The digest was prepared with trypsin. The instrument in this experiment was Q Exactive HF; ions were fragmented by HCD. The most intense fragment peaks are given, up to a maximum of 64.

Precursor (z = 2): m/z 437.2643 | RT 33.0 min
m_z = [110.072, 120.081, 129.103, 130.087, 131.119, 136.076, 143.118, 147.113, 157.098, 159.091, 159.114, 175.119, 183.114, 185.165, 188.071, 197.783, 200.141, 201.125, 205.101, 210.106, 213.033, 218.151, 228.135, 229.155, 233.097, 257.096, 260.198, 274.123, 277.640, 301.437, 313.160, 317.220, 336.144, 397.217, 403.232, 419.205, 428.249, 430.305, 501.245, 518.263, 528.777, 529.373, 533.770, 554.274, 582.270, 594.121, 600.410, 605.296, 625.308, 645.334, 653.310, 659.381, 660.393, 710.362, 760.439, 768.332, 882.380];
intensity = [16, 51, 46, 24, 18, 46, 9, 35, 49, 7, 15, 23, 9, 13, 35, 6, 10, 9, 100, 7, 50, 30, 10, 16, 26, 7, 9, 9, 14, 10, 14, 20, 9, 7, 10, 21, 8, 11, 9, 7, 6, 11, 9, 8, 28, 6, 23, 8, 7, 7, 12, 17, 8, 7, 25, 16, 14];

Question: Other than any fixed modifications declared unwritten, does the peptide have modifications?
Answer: Yes. The peptide carries the following: carbamidomethylation on C2.

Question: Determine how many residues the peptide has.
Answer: 8 amino acid residues.

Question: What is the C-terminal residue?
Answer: Lysine, written K.

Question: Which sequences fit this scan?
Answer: IC(+57.02)AVGIIK
How sure: high, 99%

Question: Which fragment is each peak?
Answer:
147.11: y(1)
260.20: y(2)
430.31: y(4)
529.37: y(5)
600.41: y(6)
760.44: y(7)
274.12: b(2)
129.10: y(1)-H2O
130.09: y(1)-NH3
Likely co-fragmented peptide: FRDYADNLVAK [z=3] - y(2) 218.15, y(3) 317.22, b(3) 419.21, b(4) 582.27, b(5) 653.31, b(6) 768.33, b(7) 882.38